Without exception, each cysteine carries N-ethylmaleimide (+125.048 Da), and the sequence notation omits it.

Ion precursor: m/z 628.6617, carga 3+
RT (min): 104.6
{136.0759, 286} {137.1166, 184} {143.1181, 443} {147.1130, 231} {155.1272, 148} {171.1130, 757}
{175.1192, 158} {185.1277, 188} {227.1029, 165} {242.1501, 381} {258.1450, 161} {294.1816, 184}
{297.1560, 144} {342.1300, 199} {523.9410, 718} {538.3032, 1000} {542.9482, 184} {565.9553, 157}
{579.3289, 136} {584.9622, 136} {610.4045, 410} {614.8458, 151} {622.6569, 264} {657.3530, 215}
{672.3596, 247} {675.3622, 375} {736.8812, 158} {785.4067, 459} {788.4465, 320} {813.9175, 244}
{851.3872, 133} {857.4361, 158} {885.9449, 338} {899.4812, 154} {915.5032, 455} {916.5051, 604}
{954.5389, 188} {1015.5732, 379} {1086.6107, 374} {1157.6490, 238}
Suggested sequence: LGSGPEDAAAVQIHPFFK
Confidence in the match: 99%
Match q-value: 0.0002
Organism: Drosophila melanogaster
Matched peaks: 143.1181: a2+, 147.1130: y1+, 171.1130: b2+, 227.1029: internal PE, 242.1501: internal QI, 258.1450: b3+, 294.1816: y2+, 297.1560: b4-H2O+, 342.1300: internal PED, 538.3032: y4+, 542.9482: y15+++, 579.3289: y10++, 614.8458: y11++, 622.6569: precursor-H2O+++, 672.3596: y12++, 675.3622: y5+, 736.8812: y13++, 785.4067: y14++, 788.4465: y6+, 813.9175: y15++, 851.3872: b10-H2O+, 857.4361: y16++, 885.9449: y17++, 899.4812: y7-NH3+, 916.5051: y7+, 1015.5732: y8+, 1086.6107: y9+, 1157.6490: y10+

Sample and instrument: The specimen is from Drosophila melanogaster. Sample details: strain: S2R+; material: cells; silac mix: Hakai knockdown (heavy) vs lacZ control knockdown (light), forward. For digestion, trypsin was used. Spectra were recorded on Q Exactive Plus using HCD fragmentation.